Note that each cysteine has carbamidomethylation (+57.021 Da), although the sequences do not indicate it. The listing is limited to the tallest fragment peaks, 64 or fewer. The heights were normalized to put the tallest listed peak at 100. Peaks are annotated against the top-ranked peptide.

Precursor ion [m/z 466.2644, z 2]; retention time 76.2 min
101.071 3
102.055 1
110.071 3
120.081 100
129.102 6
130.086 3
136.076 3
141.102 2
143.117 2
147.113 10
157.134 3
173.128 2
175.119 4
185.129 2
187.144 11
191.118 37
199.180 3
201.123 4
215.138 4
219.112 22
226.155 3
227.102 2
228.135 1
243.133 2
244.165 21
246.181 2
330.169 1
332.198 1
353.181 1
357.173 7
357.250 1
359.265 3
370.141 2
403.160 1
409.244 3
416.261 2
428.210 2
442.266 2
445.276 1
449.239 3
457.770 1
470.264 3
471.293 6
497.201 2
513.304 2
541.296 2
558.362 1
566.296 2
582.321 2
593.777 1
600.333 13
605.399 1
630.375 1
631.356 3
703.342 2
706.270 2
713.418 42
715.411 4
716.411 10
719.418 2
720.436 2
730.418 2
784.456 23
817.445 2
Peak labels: 147.113 [y1 +K], 244.165 [y2 +P], 357.250 [y3 +L], 471.293 [y4 +N], 600.333 [y5 +E], 713.418 [y6 +L], 784.456 [y7 +A], 219.112 [b2 +FA], 332.198 [b3 +L], 129.102 [y1-H2O], 130.086 [y1-NH3], 226.155 [y2-H2O], 582.321 [y5-H2O], 191.118 [a2], 157.134 [internal AL-CO], 185.129 [internal AL], 215.138 [internal LE-CO], 228.135 [internal NL], 243.133 [internal LE], 470.264 [internal LENL], 102.055 [Imm-E], 120.081 [Imm-F]
Potential peptides:
1. FALENLPK 0.99
Modifications: none
Elemental formula: C44H70N10O12
Calculated monoisotopic mass: 930.5175 Da
Precursor mass error: -3.5 ppm
Bonds covered: 7 of 7
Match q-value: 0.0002
Order taken from the database: none

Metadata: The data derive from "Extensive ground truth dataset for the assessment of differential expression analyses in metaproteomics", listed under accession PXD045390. Proteins were subjected to digestion with trypsin. Mass spectrometer: Orbitrap Exploris 480. Fragmentation method: HCD.